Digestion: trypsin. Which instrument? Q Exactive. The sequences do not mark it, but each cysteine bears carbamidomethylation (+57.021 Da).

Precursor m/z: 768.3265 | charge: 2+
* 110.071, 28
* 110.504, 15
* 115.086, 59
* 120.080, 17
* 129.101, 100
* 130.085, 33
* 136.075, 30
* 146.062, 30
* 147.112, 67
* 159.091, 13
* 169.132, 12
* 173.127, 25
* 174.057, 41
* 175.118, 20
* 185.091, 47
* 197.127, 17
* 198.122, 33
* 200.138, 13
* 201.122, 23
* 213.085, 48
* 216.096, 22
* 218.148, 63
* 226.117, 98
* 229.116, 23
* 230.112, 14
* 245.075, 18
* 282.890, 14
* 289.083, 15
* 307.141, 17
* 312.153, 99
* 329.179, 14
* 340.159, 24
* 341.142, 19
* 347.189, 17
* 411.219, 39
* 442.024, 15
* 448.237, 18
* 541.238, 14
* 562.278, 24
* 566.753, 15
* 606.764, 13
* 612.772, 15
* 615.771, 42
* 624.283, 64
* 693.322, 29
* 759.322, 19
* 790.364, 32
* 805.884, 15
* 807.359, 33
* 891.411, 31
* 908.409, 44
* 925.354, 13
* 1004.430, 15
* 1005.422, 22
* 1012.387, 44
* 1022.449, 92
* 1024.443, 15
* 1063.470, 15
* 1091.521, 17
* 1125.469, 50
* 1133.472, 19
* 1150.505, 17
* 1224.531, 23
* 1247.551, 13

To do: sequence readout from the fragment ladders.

Precursor neutral mass is 1534.638 Da (m/z 768.3265, charge state 2+).

y-ion series, C-terminus onward, starting at 19.018 (water plus a proton):
y1 147.112: +128.094 = K
y2 218.148: +71.036 = A
y3 347.189: +129.041 = E
y4 448.237: +101.048 = T
y5 562.278: +114.041 = N
y6 693.322: +131.044 = M
y7 807.359: +114.037 = N
y8 908.409: +101.050 = T
y9 1022.449: +114.040 = N
y10 1150.505: +128.056 = Q
y11 1247.551: +97.046 = P
The whole peptide (MH+) lies 288.09 above the last y ion, matching a mass that would fit C(+57.02) + Q

Beginning at a proton (1.007), read the b ions from the N-terminus:
b1 174.057: +173.050 = M with the terminal +42.01
b2 289.083: +115.026 = D

Matched to (ac)-MDPQNTNMNTEAK, 1534.639 Da calc.

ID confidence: confident
Fragment matches:
129.101: y1-H2O
1022.449: y9
147.112: y1
624.283: y11²⁺
218.148: y2
908.409: y8
615.771: y11-NH3²⁺
174.057: b1
130.085: y1-NH3
807.359: y7
146.062: a1
693.322: y6
340.159: internal PQN
562.278: y5
201.122: y2-NH3
1005.422: y9-NH3
341.142: internal DPQ
1133.472: y10-NH3
759.322: precursor-H2O²⁺
448.237: y4
347.189: y3
1150.505: y10
289.083: b2
1004.430: y9-H2O
566.753: y10-H2O²⁺
329.179: y3-H2O
1247.551: y11
200.138: y2-H2O